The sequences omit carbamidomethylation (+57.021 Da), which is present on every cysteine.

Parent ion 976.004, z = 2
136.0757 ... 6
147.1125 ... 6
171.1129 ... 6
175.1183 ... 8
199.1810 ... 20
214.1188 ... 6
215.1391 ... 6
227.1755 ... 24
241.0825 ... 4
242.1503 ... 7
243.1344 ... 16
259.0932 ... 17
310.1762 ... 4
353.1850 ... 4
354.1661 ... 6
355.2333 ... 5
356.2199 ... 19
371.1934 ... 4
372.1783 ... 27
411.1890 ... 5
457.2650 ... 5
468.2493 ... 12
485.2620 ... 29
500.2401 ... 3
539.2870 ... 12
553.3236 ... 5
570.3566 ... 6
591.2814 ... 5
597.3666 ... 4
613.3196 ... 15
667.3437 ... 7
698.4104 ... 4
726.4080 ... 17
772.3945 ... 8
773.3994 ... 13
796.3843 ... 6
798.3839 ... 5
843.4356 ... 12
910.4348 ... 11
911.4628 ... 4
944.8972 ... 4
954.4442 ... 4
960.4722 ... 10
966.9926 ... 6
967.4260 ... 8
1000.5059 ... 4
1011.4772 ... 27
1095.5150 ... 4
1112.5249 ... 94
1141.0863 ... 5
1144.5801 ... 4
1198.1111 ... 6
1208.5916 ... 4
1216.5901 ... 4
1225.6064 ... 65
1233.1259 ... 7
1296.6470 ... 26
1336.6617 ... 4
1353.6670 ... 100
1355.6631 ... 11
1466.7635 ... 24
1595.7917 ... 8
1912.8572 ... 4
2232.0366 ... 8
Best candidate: LLEELGAITTNEQASAYK
How sure: confident, 99%
Mods: none
Formula: C85H139N21O31
Cleavages seen: 15 of 17
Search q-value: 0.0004
Protein: RNA helicase (hrpA, A0A7H8UH52)
Position in protein: 468-485
Taxon: Enterobacter cloacae
Annotation: y1 at 147.1125, y2 at 310.1762, y4 at 468.2493, y5 at 539.2870, y6 at 667.3437, y7 at 796.3843, y8 at 910.4348, y9 at 1011.4772, y10 at 1112.5249, y11 at 1225.6064, y12 at 1296.6470, y13 at 1353.6670, y14 at 1466.7635, y15 at 1595.7917, b2 at 227.1755, b3 at 356.2199, b4 at 485.2620, b7 at 726.4080, y10-NH3 at 1095.5150, y11-NH3 at 1208.5916, y13-NH3 at 1336.6617, a2 at 199.1810, a4 at 457.2650, a7 at 698.4104, precursor-H2O++ at 966.9926, int LG at 171.1129, int IT at 215.1391, int EE-H2O at 241.0825, int LGA at 242.1503, int LE at 243.1344, int EE at 259.0932, int LEE-H2O at 354.1661, int LGAI at 355.2333, int ELGA at 371.1934, int LEE at 372.1783, imm Y at 136.0757

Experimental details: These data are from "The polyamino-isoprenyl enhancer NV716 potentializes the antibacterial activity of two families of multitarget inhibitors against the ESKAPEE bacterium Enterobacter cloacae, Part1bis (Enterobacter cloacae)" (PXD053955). The sample is from Enterobacter cloacae. Cleavage enzyme: trypsin. Instrument: Q Exactive Plus. Fragment peaks have been charge-reduced to 1+ wherever their charge could be determined.